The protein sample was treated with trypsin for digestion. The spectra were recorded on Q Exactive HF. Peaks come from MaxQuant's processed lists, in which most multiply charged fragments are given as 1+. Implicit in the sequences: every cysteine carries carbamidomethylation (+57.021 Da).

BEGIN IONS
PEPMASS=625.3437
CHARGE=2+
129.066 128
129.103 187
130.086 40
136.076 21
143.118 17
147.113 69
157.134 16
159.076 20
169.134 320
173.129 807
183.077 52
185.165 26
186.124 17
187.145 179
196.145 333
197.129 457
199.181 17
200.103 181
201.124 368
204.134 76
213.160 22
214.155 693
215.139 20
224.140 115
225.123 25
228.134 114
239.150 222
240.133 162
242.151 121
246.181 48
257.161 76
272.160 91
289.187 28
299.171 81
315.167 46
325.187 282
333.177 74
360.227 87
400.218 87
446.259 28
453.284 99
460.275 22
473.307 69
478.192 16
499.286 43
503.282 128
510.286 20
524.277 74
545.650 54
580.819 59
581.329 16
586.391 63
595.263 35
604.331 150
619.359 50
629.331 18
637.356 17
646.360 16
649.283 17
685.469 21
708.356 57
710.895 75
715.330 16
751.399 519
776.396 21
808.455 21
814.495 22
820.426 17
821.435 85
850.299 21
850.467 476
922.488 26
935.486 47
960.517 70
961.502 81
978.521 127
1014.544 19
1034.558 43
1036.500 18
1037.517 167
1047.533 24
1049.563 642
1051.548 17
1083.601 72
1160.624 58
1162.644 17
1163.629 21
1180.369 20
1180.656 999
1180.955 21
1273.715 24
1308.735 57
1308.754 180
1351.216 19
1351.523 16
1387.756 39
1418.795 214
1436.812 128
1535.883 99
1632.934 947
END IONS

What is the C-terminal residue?
That is lysine (K).

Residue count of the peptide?
Residue count: 12.

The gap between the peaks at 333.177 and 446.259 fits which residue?
Observed difference: 113.082. Matching residue: leucine or isoleucine (L/I). Residue mass: 113.084.

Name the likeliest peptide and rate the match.
TVAQVFTGIEGK
Confidence: almost certain, 99%
Next best: none

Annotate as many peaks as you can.
y1-H2O 129.103, y1-NH3 130.086, y1 147.113, a2 173.129, y2-H2O 186.124, b2 201.124, y2 204.134, b3 272.160, internal VAQ 299.171, y3-H2O 315.167, y3 333.177, b4 400.218, y4 446.259, b5 499.286, y5 503.282, y6 604.331, b6-NH3 629.331, b6 646.360, y7 751.399, y8 850.467, y9-H2O 960.517, y9-NH3 961.502, y9 978.521, y10 1049.563

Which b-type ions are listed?
b2, b3, b4, b5 and b6.

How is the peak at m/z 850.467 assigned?
m/z 850.467 represents y8, namely the last 8 residues (VFTGIEGK), charge 1+.

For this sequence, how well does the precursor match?
+1.2 ppm, based on a calculated m/z of 625.3430.

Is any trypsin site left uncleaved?
Count: 0.